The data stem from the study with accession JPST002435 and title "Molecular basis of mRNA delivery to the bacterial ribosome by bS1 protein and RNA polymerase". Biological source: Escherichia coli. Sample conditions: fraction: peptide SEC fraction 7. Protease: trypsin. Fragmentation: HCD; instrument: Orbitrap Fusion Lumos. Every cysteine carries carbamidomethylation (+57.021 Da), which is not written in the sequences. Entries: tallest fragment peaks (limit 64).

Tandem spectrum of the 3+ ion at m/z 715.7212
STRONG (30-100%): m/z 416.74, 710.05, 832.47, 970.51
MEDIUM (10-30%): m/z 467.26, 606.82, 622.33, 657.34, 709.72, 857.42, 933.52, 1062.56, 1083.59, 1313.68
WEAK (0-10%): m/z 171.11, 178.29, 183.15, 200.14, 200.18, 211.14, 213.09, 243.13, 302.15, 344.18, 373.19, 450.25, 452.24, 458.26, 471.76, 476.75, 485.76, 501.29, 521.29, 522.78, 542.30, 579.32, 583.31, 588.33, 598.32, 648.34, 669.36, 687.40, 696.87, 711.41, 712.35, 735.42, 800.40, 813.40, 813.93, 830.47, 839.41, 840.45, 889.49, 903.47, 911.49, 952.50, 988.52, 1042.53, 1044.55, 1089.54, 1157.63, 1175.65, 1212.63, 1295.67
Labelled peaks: 171.11: b2+ | 183.15: int PI-CO | 200.14: int AK | 211.14: int PI | 213.09: int PD | 243.13: int IE | 302.15: b3+ | 344.18: int IET | 373.19: b4+ | 416.74: y7++ | 450.25: y3+ | 458.26: y8-H2O++ | 467.26: y8++ | 476.75: b10-H2O++ | 485.76: b10++ | 501.29: b5+ | 521.29: y4+ | 522.78: y9-H2O++ | 542.30: b11++ | 579.32: y10-H2O++ | 583.31: int PDGSII | 588.33: y10++ | 606.82: b12++ | 622.33: y5+ | 648.34: b13-H2O++ | 657.34: b13++ | 696.87: b14-H2O++ | 709.72: parent-H2O+++ | 710.05: parent-NH3+++ | 735.42: y6+ | 813.93: y15-H2O++ | 832.47: y7+ | 839.41: b9-H2O+ | 857.42: b9+ | 933.52: y8+ | 952.50: b10-H2O+ | 970.51: b10+ | 1062.56: y9+ | 1083.59: b11+ | 1157.63: y10-H2O+ | 1175.65: y10+ | 1212.63: b12+ | 1295.67: b13-H2O+ | 1313.68: b13+
Candidate peptides: {"GLMAKPDGSIIETPITANFR[Methyl]": "85%"}
Explained intensity: 90% | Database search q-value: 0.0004 | Precursor neutral mass: 2144.142 Da | Stretches of unproven order: G1-L2, P6-S9, N18-R20